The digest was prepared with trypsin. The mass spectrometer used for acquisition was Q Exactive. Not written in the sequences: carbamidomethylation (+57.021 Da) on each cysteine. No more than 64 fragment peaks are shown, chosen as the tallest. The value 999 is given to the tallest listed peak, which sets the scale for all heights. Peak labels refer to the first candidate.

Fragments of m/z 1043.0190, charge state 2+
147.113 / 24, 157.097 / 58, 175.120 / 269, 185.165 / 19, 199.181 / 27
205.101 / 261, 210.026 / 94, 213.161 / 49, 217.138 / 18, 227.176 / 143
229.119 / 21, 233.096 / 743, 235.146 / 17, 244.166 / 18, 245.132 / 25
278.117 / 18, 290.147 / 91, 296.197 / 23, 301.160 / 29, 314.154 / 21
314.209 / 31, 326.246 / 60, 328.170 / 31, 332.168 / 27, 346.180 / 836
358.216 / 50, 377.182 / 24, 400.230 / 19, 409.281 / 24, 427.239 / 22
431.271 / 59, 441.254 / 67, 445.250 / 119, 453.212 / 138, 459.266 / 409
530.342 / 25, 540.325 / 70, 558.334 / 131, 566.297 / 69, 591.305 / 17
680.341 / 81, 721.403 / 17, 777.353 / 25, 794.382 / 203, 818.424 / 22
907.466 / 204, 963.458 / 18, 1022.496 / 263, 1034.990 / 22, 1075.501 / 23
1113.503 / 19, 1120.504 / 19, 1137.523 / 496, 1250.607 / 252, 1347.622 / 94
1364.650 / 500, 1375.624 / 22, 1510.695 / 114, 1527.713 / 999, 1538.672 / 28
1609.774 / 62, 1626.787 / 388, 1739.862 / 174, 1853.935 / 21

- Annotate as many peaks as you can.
  175.120 -> y1 +R; 290.147 -> y2 +D; 453.212 -> y3 +Y; 566.297 -> y4 +L; 680.341 -> y5 +N; 794.382 -> y6 +N; 907.466 -> y7 +I; 1022.496 -> y8 +D; 1137.523 -> y9 +D; 1250.607 -> y10 +L; 1364.650 -> y11 +N; 1527.713 -> y12 +Y; 1626.787 -> y13 +V; 1739.862 -> y14 +L; 233.096 -> b2 +TM; 346.180 -> b3 +I; 459.266 -> b4 +L; 558.334 -> b5 +V; 721.403 -> b6 +Y; 777.353 -> y6-NH3; 1120.504 -> y9-NH3; 1347.622 -> y11-NH3; 1510.695 -> y12-NH3; 328.170 -> b3-H2O; 441.254 -> b4-H2O; 540.325 -> b5-H2O; 205.101 -> a2; 431.271 -> a4; 530.342 -> a5; 185.165 -> int LV-CO; 199.181 -> int IL-CO; 213.161 -> int LV; 217.138 -> int MI-CO; 227.176 -> int IL; 229.119 -> int LD; 245.132 -> int MI; 278.117 -> int YN; 326.246 -> int ILV; 358.216 -> int MIL; 377.182 -> int VYN

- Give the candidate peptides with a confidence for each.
  TMILVYNLDDINNLYDR
Conf.: almost certain

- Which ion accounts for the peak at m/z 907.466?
  m/z 907.466 corresponds to y7, i.e. the last 7 residues (INNLYDR), charge 1+.

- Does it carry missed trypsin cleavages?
  There are none.

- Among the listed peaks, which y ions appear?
  y1, y2, y3, y4, y5, y6, y7, y8, y9, y10, y11, y12, y13 and y14.